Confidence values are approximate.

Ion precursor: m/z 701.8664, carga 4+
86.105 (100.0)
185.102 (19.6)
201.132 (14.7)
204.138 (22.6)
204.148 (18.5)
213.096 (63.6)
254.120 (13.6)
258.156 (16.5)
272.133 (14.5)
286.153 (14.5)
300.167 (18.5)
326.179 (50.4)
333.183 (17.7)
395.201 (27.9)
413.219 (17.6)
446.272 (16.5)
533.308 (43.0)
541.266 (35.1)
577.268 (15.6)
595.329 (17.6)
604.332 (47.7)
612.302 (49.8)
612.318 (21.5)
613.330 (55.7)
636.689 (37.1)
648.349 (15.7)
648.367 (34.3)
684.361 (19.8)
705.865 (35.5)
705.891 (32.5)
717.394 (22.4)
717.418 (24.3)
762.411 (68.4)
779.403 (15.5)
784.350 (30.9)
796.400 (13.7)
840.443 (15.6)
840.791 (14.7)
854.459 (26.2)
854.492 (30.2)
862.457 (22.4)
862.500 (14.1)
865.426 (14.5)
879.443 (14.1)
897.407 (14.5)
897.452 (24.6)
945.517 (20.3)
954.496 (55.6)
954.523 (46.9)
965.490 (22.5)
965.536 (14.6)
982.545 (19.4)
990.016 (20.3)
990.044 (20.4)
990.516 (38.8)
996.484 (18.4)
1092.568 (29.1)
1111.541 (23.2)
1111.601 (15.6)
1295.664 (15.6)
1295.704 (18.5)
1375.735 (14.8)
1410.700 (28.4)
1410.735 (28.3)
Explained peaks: 204.138 y2 | 333.183 y3 | 541.266 internal-PDLSQ | 604.332 y6 | 612.302 internal-PDLSQA | 648.349 y12²⁺ | 705.865 y13²⁺ | 717.418 y7 | 762.411 y14²⁺ | 840.443 y24³⁺ | 854.459 y8 | 862.457 y16²⁺ | 897.452 y17-NH3²⁺ | 945.517 y18-H2O²⁺ | 954.496 y18²⁺ | 965.490 y9-NH3 | 982.545 y9 | 990.016 y19²⁺ | 990.516 y19²⁺ iso1 | 1295.704 y12 | 1410.735 y13
Possible sequences:
  GDIPDLSQAPSSLLDALEQHLASLEGK	0.99
PTMs: none
Monoisotopic mass: 2803.4240 Da
Precursor error: +4.5 ppm
Explained intensity: 37%
Bond coverage: 13 of 26
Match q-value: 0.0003
Organism: Homo sapiens
Precursor neutral mass: 2803.436 Da

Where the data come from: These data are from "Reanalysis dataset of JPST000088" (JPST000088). Species sampled: Homo sapiens. The enzyme used for digestion was trypsin. Instrument used: TripleTOF 5600.